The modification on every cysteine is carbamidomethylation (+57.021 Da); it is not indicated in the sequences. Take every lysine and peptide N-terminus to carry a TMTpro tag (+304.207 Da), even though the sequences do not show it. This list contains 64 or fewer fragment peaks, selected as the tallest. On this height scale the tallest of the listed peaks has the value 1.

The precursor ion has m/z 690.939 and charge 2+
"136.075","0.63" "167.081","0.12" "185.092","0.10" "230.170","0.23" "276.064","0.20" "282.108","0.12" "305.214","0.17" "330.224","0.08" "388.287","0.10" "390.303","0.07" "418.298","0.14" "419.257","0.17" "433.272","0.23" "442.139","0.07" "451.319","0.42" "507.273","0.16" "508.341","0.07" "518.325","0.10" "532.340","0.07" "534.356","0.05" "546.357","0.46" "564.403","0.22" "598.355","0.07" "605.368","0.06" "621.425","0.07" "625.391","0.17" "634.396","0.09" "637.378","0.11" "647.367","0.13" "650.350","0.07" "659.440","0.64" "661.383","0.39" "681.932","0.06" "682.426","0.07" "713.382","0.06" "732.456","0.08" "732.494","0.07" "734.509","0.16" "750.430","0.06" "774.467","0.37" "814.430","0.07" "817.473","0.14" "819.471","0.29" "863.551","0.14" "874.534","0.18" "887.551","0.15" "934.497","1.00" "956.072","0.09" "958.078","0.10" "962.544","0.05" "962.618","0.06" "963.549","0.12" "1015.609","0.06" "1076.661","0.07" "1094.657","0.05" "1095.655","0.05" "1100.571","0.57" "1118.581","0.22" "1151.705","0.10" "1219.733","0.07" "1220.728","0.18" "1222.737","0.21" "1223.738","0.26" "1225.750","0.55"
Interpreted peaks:
564.403,y2
734.509,y4
863.551,y5
962.618,y6
419.257,b1
518.325,b2
647.367,b3
817.473,b5
625.391,b6^2
681.932,prec-H2O^2
682.426,prec-NH3^2
305.214,tag ion
Best hit: NVEGLKL, 90%
Molecular formula: C50[13C]14H111N11[15N]4O17
Calculated mass: 1379.8633 Da
Matched intensity: 14%
Bond coverage: 5 of 6
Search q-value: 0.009
Source protein: Protein LTV1 homolog (LTV1, Q96GA3)
Position in protein: 469-475
Taxon: Homo sapiens
Observed mass: 1379.863 Da
Stretches of unproven order: G4-L5
Probably mixed in: NLEILQNQTDM(+15.99)K (3+, m/z 691.05): y1 451.319, b2 532.340, y2 598.355, b3 661.383, y3 713.382, b4 774.467, y4 814.430, b5 887.551, b6 1015.609

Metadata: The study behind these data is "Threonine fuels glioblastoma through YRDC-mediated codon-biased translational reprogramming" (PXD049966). In terms of species, the sample is from Homo sapiens. Sample conditions: strain: GSC456; material: glioblastoma stem cells; health: glioblastoma; fraction: 04. Digested with trypsin. For these measurements the instrument was Orbitrap Fusion Lumos and fragmentation was done by HCD.